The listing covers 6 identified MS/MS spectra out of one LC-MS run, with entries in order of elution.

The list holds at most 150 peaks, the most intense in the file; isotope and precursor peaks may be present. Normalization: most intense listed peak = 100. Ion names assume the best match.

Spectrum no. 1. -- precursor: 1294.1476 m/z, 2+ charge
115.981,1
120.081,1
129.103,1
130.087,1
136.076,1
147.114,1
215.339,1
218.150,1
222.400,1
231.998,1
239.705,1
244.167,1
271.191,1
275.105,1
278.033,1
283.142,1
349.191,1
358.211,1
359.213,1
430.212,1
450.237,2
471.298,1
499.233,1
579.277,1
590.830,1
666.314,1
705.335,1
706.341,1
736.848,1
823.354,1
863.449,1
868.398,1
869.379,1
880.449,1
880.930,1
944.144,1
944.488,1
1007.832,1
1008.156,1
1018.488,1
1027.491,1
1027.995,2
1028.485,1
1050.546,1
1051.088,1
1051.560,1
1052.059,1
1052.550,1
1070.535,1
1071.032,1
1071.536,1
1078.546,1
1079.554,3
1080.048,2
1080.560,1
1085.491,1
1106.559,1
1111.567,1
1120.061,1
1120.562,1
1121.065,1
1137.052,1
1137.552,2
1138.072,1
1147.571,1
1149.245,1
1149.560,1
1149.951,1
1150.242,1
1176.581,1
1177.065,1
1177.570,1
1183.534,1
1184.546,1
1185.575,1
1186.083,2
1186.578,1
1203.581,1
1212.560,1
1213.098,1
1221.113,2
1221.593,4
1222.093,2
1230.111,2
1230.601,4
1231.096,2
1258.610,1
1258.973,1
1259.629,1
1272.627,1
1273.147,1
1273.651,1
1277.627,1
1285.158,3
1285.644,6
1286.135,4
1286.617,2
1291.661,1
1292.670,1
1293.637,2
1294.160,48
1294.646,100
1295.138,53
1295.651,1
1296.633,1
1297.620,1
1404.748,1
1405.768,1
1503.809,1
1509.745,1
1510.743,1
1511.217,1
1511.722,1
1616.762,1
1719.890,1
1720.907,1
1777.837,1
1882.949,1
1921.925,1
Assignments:
147.114 y1
218.150 y2
349.191 y3
450.237 y4
579.277 y5
666.314 y6
880.449 y8
1078.546 y10
1291.661 y12
1404.748 y13
1503.809 y14
1719.890 y16
1882.949 y17
1079.554 y19(2+)
1137.052 y20(2+)
1230.111 y21(2+)
430.212 b3
705.335 b5
868.398 b6
1183.534 b9
1296.633 b10
1509.745 b12
1120.061 b19(2+)
1185.575 b20(2+)
1221.113 b21(2+)
129.103 y1-H2O
130.087 y1-NH3
1070.535 y19-H2O(2+)
1221.593 y21-NH3(2+)
1176.581 b20-H2O(2+)
1177.065 b20-NH3(2+)
1212.560 b21-NH3(2+)
1285.158 prec-H2O(2+)
1285.644 prec-NH3(2+)
120.081 imm. F
136.076 imm. Y
706.341 b5+i
1071.032 y19-H2O(2+)+i
1080.048 y19(2+)+i
1120.562 b19(2+)+i
1121.065 b19(2+)+2i
1177.570 b20-NH3(2+)+i
1184.546 b9+i
1222.093 y21-NH3(2+)+i
1230.601 y21(2+)+i
1231.096 y21(2+)+2i
1286.135 prec-NH3(2+)+i
1292.670 y12+i
1720.907 y16+i
Proposed peptide: KWDQFYSEVLGRPTTLSETMAK
ID confidence: firm, 99%
PTMs: none
Molecular formula: C116H179N29O36S
Intensity explained: 19%
Bond coverage: 16 of 21
From protein: UDP-glucuronosyltransferase 2B4 (UGT2B4, P06133)
Residues whose order the peaks leave open: Q4-F5, S7-E8, G11-R12, P13-T14, T15-L16

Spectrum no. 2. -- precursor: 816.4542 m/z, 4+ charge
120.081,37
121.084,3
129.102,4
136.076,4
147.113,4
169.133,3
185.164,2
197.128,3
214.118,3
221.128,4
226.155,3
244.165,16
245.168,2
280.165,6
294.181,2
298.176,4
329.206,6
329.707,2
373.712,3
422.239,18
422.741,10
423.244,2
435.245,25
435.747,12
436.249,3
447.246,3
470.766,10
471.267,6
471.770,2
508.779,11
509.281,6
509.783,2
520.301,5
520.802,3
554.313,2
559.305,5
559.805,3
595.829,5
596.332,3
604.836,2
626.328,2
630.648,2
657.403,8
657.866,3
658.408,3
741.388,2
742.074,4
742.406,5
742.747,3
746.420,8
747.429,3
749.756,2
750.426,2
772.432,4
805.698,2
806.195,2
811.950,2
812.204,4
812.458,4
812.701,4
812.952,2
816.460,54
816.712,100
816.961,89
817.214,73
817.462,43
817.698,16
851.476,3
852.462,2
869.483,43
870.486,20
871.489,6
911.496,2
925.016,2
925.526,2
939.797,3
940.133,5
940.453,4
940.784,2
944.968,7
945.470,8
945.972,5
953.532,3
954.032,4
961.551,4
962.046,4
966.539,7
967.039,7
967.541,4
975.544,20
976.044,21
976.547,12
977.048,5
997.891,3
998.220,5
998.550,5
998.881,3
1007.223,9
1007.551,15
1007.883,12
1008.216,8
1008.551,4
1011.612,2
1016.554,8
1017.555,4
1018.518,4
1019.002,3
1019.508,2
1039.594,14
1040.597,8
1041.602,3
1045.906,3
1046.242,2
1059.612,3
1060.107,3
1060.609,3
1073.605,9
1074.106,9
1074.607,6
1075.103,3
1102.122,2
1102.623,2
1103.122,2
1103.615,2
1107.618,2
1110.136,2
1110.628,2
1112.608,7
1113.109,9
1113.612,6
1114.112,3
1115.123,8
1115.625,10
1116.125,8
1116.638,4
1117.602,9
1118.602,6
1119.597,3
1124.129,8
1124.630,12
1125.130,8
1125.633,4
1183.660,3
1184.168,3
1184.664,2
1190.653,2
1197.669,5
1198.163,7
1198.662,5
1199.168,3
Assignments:
147.113 y1
244.165 y2
657.403 y6
329.206 y6(2+)
772.432 y7
869.483 y8
435.245 y8(2+)
1016.554 y9
508.779 y9(2+)
1117.602 y10
559.305 y10(2+)
1112.608 y21(2+)
742.074 y21(3+)
746.420 b6
373.712 b6(2+)
422.239 b7(2+)
470.766 b8(2+)
1039.594 b9
520.301 b9(2+)
925.016 b17(2+)
975.544 b18(2+)
1073.605 b20(2+)
1124.129 b21(2+)
749.756 b21(3+)
1197.669 b22(2+)
1007.223 b28(3+)
129.102 y1-H2O
226.155 y2-H2O
851.476 y8-H2O
852.462 y8-NH3
966.539 b18-H2O(2+)
1115.123 b21-H2O(2+)
811.950 prec-H2O(4+)
812.204 prec-NH3(4+)
816.460 prec(4+)
169.133 int PV-CO
197.128 int PV
280.165 int TPV-H2O
294.181 int PPV
298.176 int TPV
626.328 int PDGRSL
120.081 imm. F
136.076 imm. Y
121.084 imm. F+i
245.168 y2+i
329.707 y6(2+)+i
422.741 b7(2+)+i
423.244 b7(2+)+2i
435.747 y8(2+)+i
436.249 y8(2+)+2i
471.267 b8(2+)+i
471.770 b8(2+)+2i
509.281 y9(2+)+i
509.783 y9(2+)+2i
520.802 b9(2+)+i
559.805 y10(2+)+i
658.408 y6+i
742.406 y21(3+)+i
742.747 y21(3+)+2i
747.429 b6+i
812.458 prec-NH3(4+)+i
816.712 prec(4+)+i
816.961 prec(4+)+2i
817.214 prec(4+)+3i
870.486 y8+i
871.489 y8+2i
967.039 b18-H2O(2+)+i
967.541 b18-H2O(2+)+2i
976.044 b18(2+)+i
976.547 b18(2+)+2i
977.048 b18(2+)+3i
1007.551 b28(3+)+i
1007.883 b28(3+)+2i
1008.216 b28(3+)+3i
1017.555 y9+i
1040.597 b9+i
1041.602 b9+2i
1074.106 b20(2+)+i
1074.607 b20(2+)+2i
1075.103 b20(2+)+3i
1113.109 y21(2+)+i
1113.612 y21(2+)+2i
1114.112 y21(2+)+3i
1115.625 b21-H2O(2+)+i
1116.125 b21-H2O(2+)+2i
1118.602 y10+i
1119.597 y10+2i
1124.630 b21(2+)+i
1125.130 b21(2+)+2i
1125.633 b21(2+)+3i
1198.163 b22(2+)+i
1198.662 b22(2+)+2i
1199.168 b22(2+)+3i
Proposed peptide: EALRLYPPVPGIGRELSTPVTFPDGRSLPK
ID confidence: good, 90%
PTMs: none
Molecular formula: C149H240N40O42
Intensity explained: 81%
Bond coverage: 13 of 29
Residues whose order the peaks leave open: E1-Y6, P10-S17, P19-V20, G25-L28

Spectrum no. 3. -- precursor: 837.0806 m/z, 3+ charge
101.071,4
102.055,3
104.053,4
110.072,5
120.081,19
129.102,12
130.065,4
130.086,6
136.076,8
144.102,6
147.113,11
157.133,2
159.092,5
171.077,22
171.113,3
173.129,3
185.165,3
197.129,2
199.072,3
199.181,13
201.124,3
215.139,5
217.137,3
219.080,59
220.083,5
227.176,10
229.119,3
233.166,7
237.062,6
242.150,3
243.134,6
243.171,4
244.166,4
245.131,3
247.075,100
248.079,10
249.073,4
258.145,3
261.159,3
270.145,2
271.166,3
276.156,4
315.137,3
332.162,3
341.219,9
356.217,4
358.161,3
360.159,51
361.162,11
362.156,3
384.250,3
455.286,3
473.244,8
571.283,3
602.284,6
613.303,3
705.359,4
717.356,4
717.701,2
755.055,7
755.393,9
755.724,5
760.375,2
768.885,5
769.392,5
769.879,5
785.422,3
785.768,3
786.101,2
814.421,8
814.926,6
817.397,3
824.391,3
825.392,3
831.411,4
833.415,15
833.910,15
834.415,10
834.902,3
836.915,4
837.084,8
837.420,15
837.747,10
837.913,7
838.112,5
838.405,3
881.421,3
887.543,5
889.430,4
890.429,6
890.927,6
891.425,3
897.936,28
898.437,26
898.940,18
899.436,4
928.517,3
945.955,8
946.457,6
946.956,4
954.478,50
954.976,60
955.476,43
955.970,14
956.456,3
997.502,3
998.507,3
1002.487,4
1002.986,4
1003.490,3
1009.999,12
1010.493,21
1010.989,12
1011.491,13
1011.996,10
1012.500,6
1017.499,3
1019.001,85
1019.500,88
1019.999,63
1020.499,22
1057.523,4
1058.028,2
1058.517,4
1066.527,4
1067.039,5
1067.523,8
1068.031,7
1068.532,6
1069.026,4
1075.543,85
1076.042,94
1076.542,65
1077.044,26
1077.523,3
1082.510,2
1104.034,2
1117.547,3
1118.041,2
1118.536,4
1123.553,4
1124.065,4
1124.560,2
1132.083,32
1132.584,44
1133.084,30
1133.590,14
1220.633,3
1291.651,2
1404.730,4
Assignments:
147.113 y1
276.156 y2
833.415 y13(2+)
897.936 y14(2+)
954.478 y15(2+)
1019.001 y16(2+)
1075.543 y17(2+)
1132.083 y18(2+)
755.055 y18(3+)
247.075 b2
360.159 b3
473.244 b4
602.284 b5
1117.547 b18(2+)
129.102 y1-H2O
130.086 y1-NH3
258.145 y2-H2O
760.375 y12-NH3(2+)
889.430 y14-NH3(2+)
1009.999 y16-H2O(2+)
1010.493 y16-NH3(2+)
1066.527 y17-H2O(2+)
219.080 a2
332.162 a3
831.411 prec-NH3(3+)
837.084 prec(3+)
199.181 int LL-CO
215.139 int LE-CO
217.137 int ML-CO
227.176 int LL
242.150 int QL
243.134 int LE
245.131 int ML
356.217 int LLE
101.071 imm. Q
102.055 imm. E
104.053 imm. M
136.076 imm. Y
220.083 a2+i
248.079 b2+i
361.162 b3+i
755.393 y18(3+)+i
755.724 y18(3+)+2i
833.910 y13(2+)+i
834.415 y13(2+)+2i
837.420 prec(3+)+i
837.747 prec(3+)+2i
898.437 y14(2+)+i
898.940 y14(2+)+2i
899.436 y14(2+)+3i
954.976 y15(2+)+i
955.476 y15(2+)+2i
955.970 y15(2+)+3i
1010.989 y16-NH3(2+)+i
1011.491 y16-NH3(2+)+2i
1011.996 y16-NH3(2+)+3i
1019.500 y16(2+)+i
1019.999 y16(2+)+2i
1020.499 y16(2+)+3i
1076.042 y17(2+)+i
1076.542 y17(2+)+2i
1077.044 y17(2+)+3i
1118.041 b18(2+)+i
1118.536 b18(2+)+2i
1132.584 y18(2+)+i
1133.084 y18(2+)+2i
1133.590 y18(2+)+3i
Proposed peptide: DMLLELEEQLAESRRQYEEK
ID confidence: good, 90%
PTMs: none
Molecular formula: C106H173N29O39S
Intensity explained: 80%
Bond coverage: 8 of 19
From protein: Leucine-rich repeat flightless-interacting protein 1 (LRRFIP1, Q32MZ4)
Residues whose order the peaks leave open: D1-M2, E8-E18

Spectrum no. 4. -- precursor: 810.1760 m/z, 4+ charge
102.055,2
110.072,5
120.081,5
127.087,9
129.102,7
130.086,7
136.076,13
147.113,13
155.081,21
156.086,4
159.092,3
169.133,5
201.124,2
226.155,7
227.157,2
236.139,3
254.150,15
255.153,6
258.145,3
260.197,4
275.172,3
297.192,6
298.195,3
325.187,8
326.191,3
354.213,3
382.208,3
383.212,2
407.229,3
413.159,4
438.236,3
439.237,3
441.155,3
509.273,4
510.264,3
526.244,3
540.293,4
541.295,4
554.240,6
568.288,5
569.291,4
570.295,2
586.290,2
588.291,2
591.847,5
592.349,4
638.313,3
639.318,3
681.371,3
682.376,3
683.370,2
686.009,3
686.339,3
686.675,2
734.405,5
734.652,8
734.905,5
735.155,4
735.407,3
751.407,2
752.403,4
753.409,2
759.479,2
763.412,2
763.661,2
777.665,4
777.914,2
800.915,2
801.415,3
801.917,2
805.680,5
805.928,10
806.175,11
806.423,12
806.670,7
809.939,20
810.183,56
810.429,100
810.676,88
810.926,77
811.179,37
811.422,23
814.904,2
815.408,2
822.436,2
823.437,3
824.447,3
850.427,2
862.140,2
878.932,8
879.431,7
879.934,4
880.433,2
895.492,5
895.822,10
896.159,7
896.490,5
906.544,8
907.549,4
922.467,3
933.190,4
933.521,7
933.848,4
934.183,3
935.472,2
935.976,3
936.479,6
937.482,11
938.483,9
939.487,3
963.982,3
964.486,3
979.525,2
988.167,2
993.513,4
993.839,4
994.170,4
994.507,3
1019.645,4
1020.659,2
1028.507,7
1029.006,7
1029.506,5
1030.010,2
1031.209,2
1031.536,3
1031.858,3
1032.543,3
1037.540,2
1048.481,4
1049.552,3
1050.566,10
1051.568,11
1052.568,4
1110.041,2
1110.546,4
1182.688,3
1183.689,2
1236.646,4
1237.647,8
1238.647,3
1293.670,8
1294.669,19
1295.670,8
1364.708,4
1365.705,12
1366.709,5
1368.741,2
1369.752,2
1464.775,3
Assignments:
147.113 y1
260.197 y2
759.479 y6
906.544 y7
1182.688 y9
591.847 y9(2+)
1368.741 y11
895.492 y24(3+)
933.190 y25(3+)
734.405 y26(4+)
441.155 b4
554.240 b5
588.291 b10(2+)
814.904 b15(2+)
850.427 b16(2+)
878.932 b17(2+)
586.290 b17(3+)
935.472 b18(2+)
963.982 b19(2+)
1028.507 b20(2+)
686.009 b20(3+)
1110.041 b21(2+)
993.513 b27(3+)
1031.209 b28(3+)
129.102 y1-H2O
130.086 y1-NH3
413.159 a4
526.244 a5
805.680 prec-H2O(4+)
805.928 prec-NH3(4+)
810.183 prec(4+)
325.187 int LGGP
102.055 imm. E
110.072 imm. H
120.081 imm. F
136.076 imm. Y
326.191 int LGGP+i
592.349 y9(2+)+i
686.339 b20(3+)+i
686.675 b20(3+)+2i
734.652 y26(4+)+i
734.905 y26(4+)+2i
735.155 y26(4+)+3i
806.175 prec-NH3(4+)+i
806.423 prec-NH3(4+)+2i
806.670 prec-NH3(4+)+3i
810.429 prec(4+)+i
810.676 prec(4+)+2i
810.926 prec(4+)+3i
815.408 b15(2+)+i
879.431 b17(2+)+i
879.934 b17(2+)+2i
880.433 b17(2+)+3i
895.822 y24(3+)+i
896.159 y24(3+)+2i
896.490 y24(3+)+3i
907.549 y7+i
933.521 y25(3+)+i
933.848 y25(3+)+2i
934.183 y25(3+)+3i
935.976 b18(2+)+i
964.486 b19(2+)+i
993.839 b27(3+)+i
994.170 b27(3+)+2i
994.507 b27(3+)+3i
1029.006 b20(2+)+i
1029.506 b20(2+)+2i
1030.010 b20(2+)+3i
1031.536 b28(3+)+i
1110.546 b21(2+)+i
1183.689 y9+i
1369.752 y11+i
Proposed peptide: MGDHLTNLHRLGGPEAGLGEYLFERLTLK
ID confidence: firm, 99%
PTMs: none
Molecular formula: C144H229N41O42S
Intensity explained: 60%
Bond coverage: 15 of 28
From protein: Ferritin light chain (FTL, P02792)
Residues whose order the peaks leave open: M1-D3, T6-R10, L11-E15, E24-T27

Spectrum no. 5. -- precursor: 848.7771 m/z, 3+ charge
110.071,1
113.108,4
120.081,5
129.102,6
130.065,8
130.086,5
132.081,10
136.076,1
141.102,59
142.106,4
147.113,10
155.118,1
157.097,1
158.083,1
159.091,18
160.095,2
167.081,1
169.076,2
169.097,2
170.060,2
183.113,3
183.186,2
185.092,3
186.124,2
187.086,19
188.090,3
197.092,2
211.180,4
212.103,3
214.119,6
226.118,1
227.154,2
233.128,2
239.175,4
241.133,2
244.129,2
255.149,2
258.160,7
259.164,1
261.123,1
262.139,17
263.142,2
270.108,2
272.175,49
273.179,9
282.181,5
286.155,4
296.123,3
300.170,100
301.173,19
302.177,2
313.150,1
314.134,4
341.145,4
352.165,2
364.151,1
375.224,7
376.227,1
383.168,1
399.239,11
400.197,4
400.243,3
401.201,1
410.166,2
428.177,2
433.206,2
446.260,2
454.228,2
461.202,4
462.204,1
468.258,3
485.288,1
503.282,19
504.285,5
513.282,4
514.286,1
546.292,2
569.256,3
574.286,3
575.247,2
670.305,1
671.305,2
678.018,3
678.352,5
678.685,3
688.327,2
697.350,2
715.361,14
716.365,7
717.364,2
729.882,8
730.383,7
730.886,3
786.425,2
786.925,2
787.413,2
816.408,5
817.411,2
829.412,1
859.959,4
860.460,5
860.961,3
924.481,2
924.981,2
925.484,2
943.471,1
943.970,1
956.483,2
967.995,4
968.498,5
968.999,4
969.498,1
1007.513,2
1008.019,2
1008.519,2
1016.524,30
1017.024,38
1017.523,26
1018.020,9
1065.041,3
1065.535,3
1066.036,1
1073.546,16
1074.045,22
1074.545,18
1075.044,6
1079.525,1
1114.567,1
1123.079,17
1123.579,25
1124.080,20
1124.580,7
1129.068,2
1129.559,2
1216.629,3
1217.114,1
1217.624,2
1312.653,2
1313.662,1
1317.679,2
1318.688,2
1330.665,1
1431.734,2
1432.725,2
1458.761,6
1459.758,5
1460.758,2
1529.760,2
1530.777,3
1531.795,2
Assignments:
147.113 y1
262.139 y2
375.224 y3
446.260 y4
503.282 y5
715.361 y7
816.408 y8
1458.761 y13
729.882 y13(2+)
786.425 y14(2+)
859.959 y15(2+)
924.481 y16(2+)
967.995 y17(2+)
1016.524 y18(2+)
1073.546 y19(2+)
1123.079 y20(2+)
300.170 b2
399.239 b3
513.282 b4
1312.653 b11
129.102 y1-H2O
130.086 y1-NH3
244.129 y2-H2O
697.350 y7-H2O
400.197 y8-NH3(2+)
1007.513 y18-H2O(2+)
272.175 a2
485.288 a4
157.097 int PS-CO
167.081 int PS-H2O
185.092 int PS
186.124 int VN-CO
212.103 int NP
214.119 int VN
258.160 int WV-CO
270.108 int PDG
286.155 int WV
296.123 int PSE-H2O
314.134 int PSE
341.145 int PDGA
364.151 int SEF
428.177 int NPSE
454.228 int PDGAI
461.202 int PSEF
569.256 int PDGAID
574.286 int PSEFL
120.081 imm. F
159.091 imm. W
160.095 imm. W+i
259.164 int WV-CO+i
263.142 y2+i
273.179 a2+i
301.173 b2+i
302.177 b2+2i
376.227 y3+i
400.243 b3+i
462.204 int PSEF+i
504.285 y5+i
514.286 b4+i
716.365 y7+i
717.364 y7+2i
730.383 y13(2+)+i
730.886 y13(2+)+2i
786.925 y14(2+)+i
817.411 y8+i
860.460 y15(2+)+i
860.961 y15(2+)+2i
924.981 y16(2+)+i
925.484 y16(2+)+2i
968.498 y17(2+)+i
968.999 y17(2+)+2i
969.498 y17(2+)+3i
1008.019 y18-H2O(2+)+i
1008.519 y18-H2O(2+)+2i
1017.024 y18(2+)+i
1017.523 y18(2+)+2i
1018.020 y18(2+)+3i
1074.045 y19(2+)+i
1074.545 y19(2+)+2i
1075.044 y19(2+)+3i
1123.579 y20(2+)+i
1124.080 y20(2+)+2i
1124.580 y20(2+)+3i
1313.662 b11+i
1459.758 y13+i
1460.758 y13+2i
Proposed peptide: LWVNPSEFLPERFLTPDGAIDK
ID confidence: firm, 98%
PTMs: none
Molecular formula: C119H178N28O34
Intensity explained: 76%
Bond coverage: 16 of 21
From protein: Cytochrome P450 1A1 (CYP1A1, P04798)
Residues whose order the peaks leave open: L1-W2, P10-E11, R12-L14, P16-D17

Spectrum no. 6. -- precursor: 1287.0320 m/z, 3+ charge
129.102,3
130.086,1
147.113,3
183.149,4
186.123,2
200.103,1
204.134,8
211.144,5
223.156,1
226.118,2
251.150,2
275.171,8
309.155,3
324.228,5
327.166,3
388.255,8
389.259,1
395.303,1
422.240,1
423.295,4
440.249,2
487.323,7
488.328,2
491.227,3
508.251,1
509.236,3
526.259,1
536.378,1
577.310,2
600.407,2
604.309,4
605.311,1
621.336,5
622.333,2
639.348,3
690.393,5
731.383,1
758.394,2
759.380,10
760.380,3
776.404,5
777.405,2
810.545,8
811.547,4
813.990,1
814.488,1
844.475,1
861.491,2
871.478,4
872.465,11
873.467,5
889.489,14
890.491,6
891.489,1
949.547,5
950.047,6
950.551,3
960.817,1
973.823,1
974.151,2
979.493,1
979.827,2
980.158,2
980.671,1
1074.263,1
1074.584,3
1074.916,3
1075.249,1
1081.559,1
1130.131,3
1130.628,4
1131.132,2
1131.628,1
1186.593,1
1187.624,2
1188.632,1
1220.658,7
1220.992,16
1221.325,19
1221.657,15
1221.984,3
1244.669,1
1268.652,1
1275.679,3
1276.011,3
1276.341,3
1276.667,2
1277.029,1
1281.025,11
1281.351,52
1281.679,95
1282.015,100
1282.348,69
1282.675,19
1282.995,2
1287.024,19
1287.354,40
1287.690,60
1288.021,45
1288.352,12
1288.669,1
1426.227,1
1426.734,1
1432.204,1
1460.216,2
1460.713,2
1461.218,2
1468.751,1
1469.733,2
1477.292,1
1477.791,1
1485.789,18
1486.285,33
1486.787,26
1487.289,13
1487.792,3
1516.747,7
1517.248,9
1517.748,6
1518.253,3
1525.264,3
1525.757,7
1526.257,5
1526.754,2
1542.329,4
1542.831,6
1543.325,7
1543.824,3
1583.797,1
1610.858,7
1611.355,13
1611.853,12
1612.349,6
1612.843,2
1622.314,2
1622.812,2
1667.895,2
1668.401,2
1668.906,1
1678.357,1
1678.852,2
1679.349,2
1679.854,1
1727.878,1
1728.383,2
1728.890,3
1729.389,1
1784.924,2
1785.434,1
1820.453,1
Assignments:
147.113 y1
204.134 y2
275.171 y3
388.255 y4
487.323 y5
600.407 y6
810.545 y8
813.990 y15(2+)
949.547 y18(2+)
1130.131 y21(2+)
1542.329 y29(2+)
1610.858 y30(2+)
1220.658 y34(3+)
200.103 b2
526.259 b5
639.348 b6
776.404 b7
889.489 b8
1485.789 b14
1525.264 b28(2+)
129.102 y1-H2O
130.086 y1-NH3
186.123 y2-H2O
1477.292 y28-NH3(2+)
508.251 b5-H2O
509.236 b5-NH3
621.336 b6-H2O
758.394 b7-H2O
759.380 b7-NH3
871.478 b8-H2O
872.465 b8-NH3
1583.797 b15-NH3
1186.593 b22-NH3(2+)
1460.216 b27-NH3(2+)
1516.747 b28-NH3(2+)
1678.357 b31-NH3(2+)
861.491 a8
1281.025 prec-H2O(3+)
1281.351 prec-NH3(3+)
1287.024 prec(3+)
183.149 int LP-CO
211.144 int LP
223.156 int IH-CO
226.118 int PQ
251.150 int IH
309.155 int PQT-H2O
324.228 int LPL
327.166 int PQT
423.295 int PLIV
440.249 int PQTI
491.227 int YQQA
536.378 int PLIVL
577.310 int PQTIH
690.393 int PQTIHL
389.259 y4+i
488.328 y5+i
622.333 b6-H2O+i
760.380 b7-NH3+i
777.405 b7+i
811.547 y8+i
814.488 y15(2+)+i
873.467 b8-NH3+i
890.491 b8+i
891.489 b8+2i
950.047 y18(2+)+i
950.551 y18(2+)+2i
1130.628 y21(2+)+i
1131.132 y21(2+)+2i
1131.628 y21(2+)+3i
1220.992 y34(3+)+i
1221.325 y34(3+)+2i
1221.657 y34(3+)+3i
1281.679 prec-NH3(3+)+i
1282.015 prec-NH3(3+)+2i
1282.348 prec-NH3(3+)+3i
1287.354 prec(3+)+i
1287.690 prec(3+)+2i
1288.021 prec(3+)+3i
1460.713 b27-NH3(2+)+i
1461.218 b27-NH3(2+)+2i
1477.791 y28-NH3(2+)+i
1486.787 b14+i
1487.792 b14+2i
1517.248 b28-NH3(2+)+i
1517.748 b28-NH3(2+)+2i
1518.253 b28-NH3(2+)+3i
1525.757 b28(2+)+i
1526.257 b28(2+)+2i
1526.754 b28(2+)+3i
1542.831 y29(2+)+i
1543.325 y29(2+)+2i
1543.824 y29(2+)+3i
1611.355 y30(2+)+i
1611.853 y30(2+)+2i
1612.349 y30(2+)+3i
1678.852 b31-NH3(2+)+i
1679.349 b31-NH3(2+)+2i
1679.854 b31-NH3(2+)+3i
Proposed peptide: QAPQTIHLPSGEILDVFDAAERYQQAGLPLIVLAGK
ID confidence: firm, 99%
PTMs: none
Molecular formula: C175H280N46O52
Intensity explained: 85%
Bond coverage: 16 of 35
From protein: Cytoplasmic aconitate hydratase (ACO1, P21399)
Residues whose order the peaks leave open: Q1-A2, P3-T5, P9-L14, V16-D18, A19-E21, R22-L28, P29-L30

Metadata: Sample: Homo sapiens. Protease: trypsin. The peptide ions were fragmented by HCD.